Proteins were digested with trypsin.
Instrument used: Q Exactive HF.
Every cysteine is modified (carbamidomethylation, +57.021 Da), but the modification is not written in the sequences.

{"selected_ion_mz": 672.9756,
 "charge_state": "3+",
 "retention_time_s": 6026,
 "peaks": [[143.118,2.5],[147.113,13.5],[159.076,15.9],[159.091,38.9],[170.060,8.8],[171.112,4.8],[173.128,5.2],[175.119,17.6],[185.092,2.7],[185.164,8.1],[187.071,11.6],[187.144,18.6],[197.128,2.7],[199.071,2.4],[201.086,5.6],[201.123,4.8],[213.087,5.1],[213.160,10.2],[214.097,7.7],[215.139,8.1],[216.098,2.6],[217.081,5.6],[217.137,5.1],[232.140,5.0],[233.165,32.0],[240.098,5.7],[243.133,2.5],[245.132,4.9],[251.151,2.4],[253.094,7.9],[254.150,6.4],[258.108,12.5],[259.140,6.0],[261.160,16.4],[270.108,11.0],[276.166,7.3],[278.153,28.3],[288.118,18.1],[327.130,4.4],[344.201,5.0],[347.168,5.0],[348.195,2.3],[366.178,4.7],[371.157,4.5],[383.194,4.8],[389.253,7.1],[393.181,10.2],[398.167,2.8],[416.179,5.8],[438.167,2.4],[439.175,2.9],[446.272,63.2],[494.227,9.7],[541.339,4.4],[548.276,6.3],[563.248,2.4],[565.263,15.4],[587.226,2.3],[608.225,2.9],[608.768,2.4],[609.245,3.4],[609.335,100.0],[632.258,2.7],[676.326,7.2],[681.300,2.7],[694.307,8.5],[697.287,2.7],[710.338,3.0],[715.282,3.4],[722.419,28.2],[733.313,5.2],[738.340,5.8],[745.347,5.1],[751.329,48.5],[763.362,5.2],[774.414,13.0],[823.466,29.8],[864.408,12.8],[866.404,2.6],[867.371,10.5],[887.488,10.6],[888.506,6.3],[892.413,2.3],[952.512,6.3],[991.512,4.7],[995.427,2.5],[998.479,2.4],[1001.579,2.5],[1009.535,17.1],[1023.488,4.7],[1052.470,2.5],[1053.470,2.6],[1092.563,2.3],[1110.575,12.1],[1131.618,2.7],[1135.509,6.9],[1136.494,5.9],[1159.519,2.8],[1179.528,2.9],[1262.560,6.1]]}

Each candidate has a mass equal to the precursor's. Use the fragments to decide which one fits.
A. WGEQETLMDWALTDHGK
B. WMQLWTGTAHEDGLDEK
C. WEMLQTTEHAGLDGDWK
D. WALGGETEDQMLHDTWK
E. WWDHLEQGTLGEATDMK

E, namely WWDHLEQGTLGEATDMK.

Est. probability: 99%
What each peak is: 147.113: y(1), 159.091: imm(W), 240.098: internal GEA-H2O, 258.108: internal GEA, 270.108: internal ATD-H2O, 278.153: y(2), 288.118: internal ATD, 366.178: internal DHL, 393.181: y(3), 416.179: internal EQGT, 439.175: internal WDH, 494.227: y(4), 565.263: y(5), 694.307: y(6), 710.338: a(5), 733.313: y(7)-H2O, 738.340: b(5), 751.329: y(7), 864.408: y(8), 867.371: b(6), 995.427: b(7), 1052.470: b(8), 1053.470: b(8) M+1, 1135.509: b(9)-H2O, 1136.494: b(9)-NH3, 1262.560: y(12)-NH3